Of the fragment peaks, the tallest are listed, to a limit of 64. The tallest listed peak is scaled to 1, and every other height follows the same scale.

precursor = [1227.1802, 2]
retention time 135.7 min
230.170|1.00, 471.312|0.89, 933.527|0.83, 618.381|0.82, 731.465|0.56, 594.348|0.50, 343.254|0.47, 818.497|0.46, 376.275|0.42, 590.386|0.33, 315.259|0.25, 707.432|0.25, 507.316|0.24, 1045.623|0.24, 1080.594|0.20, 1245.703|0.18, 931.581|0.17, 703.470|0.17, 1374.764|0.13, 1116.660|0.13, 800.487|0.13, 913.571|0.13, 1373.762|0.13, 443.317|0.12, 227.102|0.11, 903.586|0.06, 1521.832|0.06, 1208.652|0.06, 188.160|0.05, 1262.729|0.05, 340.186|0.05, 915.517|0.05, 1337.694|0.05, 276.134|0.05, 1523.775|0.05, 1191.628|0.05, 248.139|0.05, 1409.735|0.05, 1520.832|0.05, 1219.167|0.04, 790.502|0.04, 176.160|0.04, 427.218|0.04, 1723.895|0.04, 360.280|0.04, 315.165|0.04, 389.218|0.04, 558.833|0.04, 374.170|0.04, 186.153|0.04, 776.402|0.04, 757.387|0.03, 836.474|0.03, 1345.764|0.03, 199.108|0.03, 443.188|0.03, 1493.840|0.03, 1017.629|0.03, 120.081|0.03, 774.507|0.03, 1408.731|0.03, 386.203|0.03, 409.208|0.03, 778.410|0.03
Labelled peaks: 376.275 y1, 507.316 y2, 594.348 y3, 707.432 y4, 836.474 y5, 933.527 y6, 1080.594 y7, 1208.652 y8, 1337.694 y9, 1408.731 y10, 343.254 b1, 471.312 b2, 618.381 b3, 731.465 b4, 818.497 b5, 931.581 b6, 1045.623 b7, 1116.660 b8, 1245.703 b9, 1373.762 b10, 1520.832 b11, 915.517 y6-H2O, 1191.628 y8-NH3, 800.487 b5-H2O, 913.571 b6-H2O, 315.259 a1, 443.317 a2, 590.386 a3, 703.470 a4, 790.502 a5, 903.586 a6, 1017.629 a7, 1345.764 a10, 199.108 int(PE-CO), 227.102 int(PE), 248.139 int(QF-CO), 276.134 int(QF), 315.165 int(SLN), 340.186 int(PEI), 374.170 int(FPE), 386.203 int(SLNA), 389.218 int(QFI), 427.218 int(PEIS), 443.188 int(NAEQ), 120.081 imm F, 230.170 cleaved tag, 1374.764 b10 isotope, 1409.735 y10 isotope, 1521.832 b11 isotope
Best hit: [TMT6plex]-LQFISLNAEQFPEISMK[TMT6plex]
Assignment confidence: 99%
Not ruled out: nothing close
Chemical formula: C107[13C]8H183N23[15N]2O31S
Calculated mass: 2452.3442 Da
Precursor mass error: +0.7 ppm
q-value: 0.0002
Species: Drosophila melanogaster
Observed mass: 2452.346 Da
Residues the ladder does not order: none

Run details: The sample material stems from Drosophila melanogaster. Conditions of this sample: run type: fraction series; strain: w1118; material: thorax (skeletal muscle), male; mixed conditions: age 1 week and 8 weeks; fraction: 11. Enzyme: trypsin. Mass spectrometer: Orbitrap Fusion. Fragmentation method: HCD.